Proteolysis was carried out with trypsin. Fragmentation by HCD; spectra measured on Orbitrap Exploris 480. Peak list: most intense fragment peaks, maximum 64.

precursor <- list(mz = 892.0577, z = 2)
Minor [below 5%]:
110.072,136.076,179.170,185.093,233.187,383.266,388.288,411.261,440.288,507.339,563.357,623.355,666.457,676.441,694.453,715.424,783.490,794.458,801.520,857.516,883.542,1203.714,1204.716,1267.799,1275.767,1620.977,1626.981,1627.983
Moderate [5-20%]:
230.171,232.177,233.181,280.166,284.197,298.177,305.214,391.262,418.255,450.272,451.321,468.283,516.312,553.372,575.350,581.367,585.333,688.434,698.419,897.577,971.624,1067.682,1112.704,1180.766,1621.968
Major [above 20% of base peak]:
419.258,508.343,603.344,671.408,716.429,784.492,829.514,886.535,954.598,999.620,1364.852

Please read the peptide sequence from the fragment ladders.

Neutral precursor mass: 1782.101 Da, from m/z 892.0577 at charge 2+.

Series: y; read from: C-terminus; start: water plus a proton (19.018):
y1 451.321: +432.303 = K(+304.21)
y2 508.343: +57.022 = G
y3 671.408: +163.065 = Y
y4 784.492: +113.084 = L/I
y5 897.577: +113.085 = L/I
y6 954.598: +57.021 = G
y7 1067.682: +113.084 = L/I
y8 1180.766: +113.084 = L/I
y9 1267.799: +87.033 = S
y10 1364.852: +97.053 = P
Spacing between the final y ion and MH+: 418.26 = N with the terminal +304.21

Start at 1.007 (a proton) and follow the b series from the N-terminus:
b1 419.258: +418.251 = N with the terminal +304.21
b2 516.312: +97.054 = P
b3 603.344: +87.032 = S
b4 716.429: +113.085 = L/I
b5 829.514: +113.085 = L/I
b6 886.535: +57.021 = G
b7 999.620: +113.085 = L/I
b8 1112.704: +113.084 = L/I
b9 1275.767: +163.063 = Y
Beyond the last b ion, up to the whole peptide (MH+, less water): 489.33 = a gap that fits G + K(+304.21) (order open)

The matching sequence is (+304.21)-NPSLLGILYGK(+304.21), which has a calculated mass of 1782.090 Da. Telling L from I takes more than these masses.

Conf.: 0.99
Matched peaks:
419.258  b1
671.408  y3
886.535  b6
784.492  y4
508.343  y2
716.429  b4
954.598  y6
999.620  b7
829.514  b5
603.344  b3
1364.852  y10
688.434  a4
451.321  y1
1067.682  y7
305.214  whole tag
1112.704  b8
391.262  a1
698.419  b4-H2O
581.367  internal-PSLLGI
897.577  y5
971.624  a7
298.177  internal-PSL
468.283  internal-PSLLG
575.350  a3
284.197  internal-LLG
516.312  b2
1180.766  y8
585.333  b3-H2O
280.166  internal-PSL-H2O
1275.767  b9
411.261  internal-PSLL
801.520  a5
185.093  internal-PS
883.542  parent-NH3 2+
1267.799  y9
136.076  immonium Y